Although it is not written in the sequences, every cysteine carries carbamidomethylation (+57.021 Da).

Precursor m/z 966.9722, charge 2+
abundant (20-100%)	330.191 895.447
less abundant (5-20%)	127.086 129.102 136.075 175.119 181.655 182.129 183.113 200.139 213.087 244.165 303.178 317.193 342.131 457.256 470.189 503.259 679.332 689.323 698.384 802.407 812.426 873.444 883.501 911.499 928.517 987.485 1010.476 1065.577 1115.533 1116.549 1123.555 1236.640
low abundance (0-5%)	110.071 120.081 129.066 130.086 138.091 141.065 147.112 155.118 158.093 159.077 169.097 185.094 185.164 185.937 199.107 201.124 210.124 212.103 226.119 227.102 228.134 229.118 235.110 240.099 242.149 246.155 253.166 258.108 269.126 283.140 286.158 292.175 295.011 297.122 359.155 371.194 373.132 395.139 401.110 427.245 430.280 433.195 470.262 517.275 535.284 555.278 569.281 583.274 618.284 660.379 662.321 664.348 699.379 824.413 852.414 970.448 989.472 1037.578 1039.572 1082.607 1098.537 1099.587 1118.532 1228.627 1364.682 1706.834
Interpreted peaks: imm(Y) = 136.075, y1-NH3 = 158.093, y1 = 175.119, a2 = 200.139, b2-H2O = 210.124, b2 = 228.134, y2 = 246.155, y3 = 317.193, internal PDE = 342.131, internal EQL = 371.194, internal DEQ = 373.132, internal ACY = 395.139, y4 = 430.280, internal PDEQ = 470.189, internal QLLD = 470.262, internal PDEQL = 583.274, y7 = 824.413, y8 = 895.447, y9 = 1010.476, y10 = 1123.555, y11 = 1236.640, y12 = 1364.682
Possible identities:
1) QVPDEQLLDACYAIAAR, probability 0.90
Modified residues: only the fixed ones; Theoretical neutral mass: 1931.9411 Da; Precursor mass error: -5.8 ppm; Share of listed intensity explained: 26%; Cleavages seen: 11 of 16; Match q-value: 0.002; Taxon: Mycobacterium tuberculosis; Measured neutral mass: 1931.930 Da; Residues the ladder does not order: Q1-V2, P3-E5, C11-A13

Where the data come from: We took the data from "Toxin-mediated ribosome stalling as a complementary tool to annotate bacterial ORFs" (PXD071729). Material from Mycobacterium tuberculosis H37Rv was analysed. Proteins were cut into peptides with trypsin. For these measurements the instrument was Orbitrap Eclipse.